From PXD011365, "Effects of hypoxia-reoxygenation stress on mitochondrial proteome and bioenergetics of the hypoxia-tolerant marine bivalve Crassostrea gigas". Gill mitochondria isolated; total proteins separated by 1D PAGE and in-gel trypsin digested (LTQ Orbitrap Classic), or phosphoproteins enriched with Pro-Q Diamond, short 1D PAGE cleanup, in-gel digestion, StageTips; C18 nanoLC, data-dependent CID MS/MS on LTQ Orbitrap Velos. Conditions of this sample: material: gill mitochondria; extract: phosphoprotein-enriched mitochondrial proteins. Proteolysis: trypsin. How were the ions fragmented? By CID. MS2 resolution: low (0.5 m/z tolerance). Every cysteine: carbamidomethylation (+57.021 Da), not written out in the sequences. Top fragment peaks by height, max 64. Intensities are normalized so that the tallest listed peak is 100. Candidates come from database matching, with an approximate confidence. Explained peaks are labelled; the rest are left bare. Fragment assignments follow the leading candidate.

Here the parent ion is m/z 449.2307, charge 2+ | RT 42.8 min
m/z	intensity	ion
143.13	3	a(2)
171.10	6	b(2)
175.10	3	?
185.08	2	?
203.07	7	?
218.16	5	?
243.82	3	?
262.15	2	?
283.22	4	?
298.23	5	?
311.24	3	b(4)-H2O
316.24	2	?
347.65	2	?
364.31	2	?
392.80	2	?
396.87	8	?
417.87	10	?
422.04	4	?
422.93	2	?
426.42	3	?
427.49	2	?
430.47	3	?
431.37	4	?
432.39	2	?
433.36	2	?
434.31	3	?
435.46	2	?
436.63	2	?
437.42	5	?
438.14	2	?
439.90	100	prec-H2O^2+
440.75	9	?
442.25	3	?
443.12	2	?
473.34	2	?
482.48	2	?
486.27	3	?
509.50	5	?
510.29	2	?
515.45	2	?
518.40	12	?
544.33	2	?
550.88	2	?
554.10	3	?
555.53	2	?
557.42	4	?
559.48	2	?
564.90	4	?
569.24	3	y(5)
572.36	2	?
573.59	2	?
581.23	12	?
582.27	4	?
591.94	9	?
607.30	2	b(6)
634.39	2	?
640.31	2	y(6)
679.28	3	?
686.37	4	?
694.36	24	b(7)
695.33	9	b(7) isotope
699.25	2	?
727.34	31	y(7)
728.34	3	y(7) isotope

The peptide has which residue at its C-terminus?
Lysine, written K.

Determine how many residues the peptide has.
Peptide length = 9 residues.

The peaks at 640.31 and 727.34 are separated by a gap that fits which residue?
Delta = 87.03; match: serine (S) (residue mass 87.03).

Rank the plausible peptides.
AVSAFMSGK (confidence 90%)

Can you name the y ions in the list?
y5, y6 and y7.